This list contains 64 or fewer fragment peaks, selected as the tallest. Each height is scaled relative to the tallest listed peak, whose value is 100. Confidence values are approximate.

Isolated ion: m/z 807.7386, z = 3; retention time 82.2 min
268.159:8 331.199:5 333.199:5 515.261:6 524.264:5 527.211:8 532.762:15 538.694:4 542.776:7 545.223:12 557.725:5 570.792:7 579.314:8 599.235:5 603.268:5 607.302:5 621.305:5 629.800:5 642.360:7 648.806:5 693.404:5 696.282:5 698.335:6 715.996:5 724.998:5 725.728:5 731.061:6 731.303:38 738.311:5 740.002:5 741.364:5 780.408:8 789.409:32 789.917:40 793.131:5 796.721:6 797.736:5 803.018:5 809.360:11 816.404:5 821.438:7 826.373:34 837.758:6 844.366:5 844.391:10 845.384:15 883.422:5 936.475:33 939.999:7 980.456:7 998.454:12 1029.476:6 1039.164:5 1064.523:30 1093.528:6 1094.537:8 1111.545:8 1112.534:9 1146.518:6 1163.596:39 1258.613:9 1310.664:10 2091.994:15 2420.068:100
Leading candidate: EAENTWLPGIFVQDEITFSPK
Chance of being right: 99%
Modified residues: none | Theoretical neutral mass: 2420.1900 Da | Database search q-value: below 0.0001 | Taxon: Flavobacterium johnsoniae
Interpreted peaks: 331.199 (y3), 579.314 (y5), 821.438 (y7), 936.475 (y8), 1064.523 (y9), 532.762 (y9^2), 1163.596 (y10), 1310.664 (y11), 789.409 (y14^2), 545.223 (b5), 731.303 (b6), 844.391 (b7), 998.454 (b9), 1111.545 (b10), 1258.613 (b11), 780.408 (y14-H2O^2), 527.211 (b5-H2O), 826.373 (b7-H2O), 980.456 (b9-H2O), 1093.528 (b10-H2O), 515.261 (int NTWL), 642.360 (int PGIFVQ), 789.917 (y14^2+i), 1094.537 (b10-H2O+i)

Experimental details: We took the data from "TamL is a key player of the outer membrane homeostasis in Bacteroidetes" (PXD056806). The sample was sourced from Flavobacterium johnsoniae. Sample details: medium: CYE medium. Digestion protease: trypsin. Spectra from timsTOF Pro.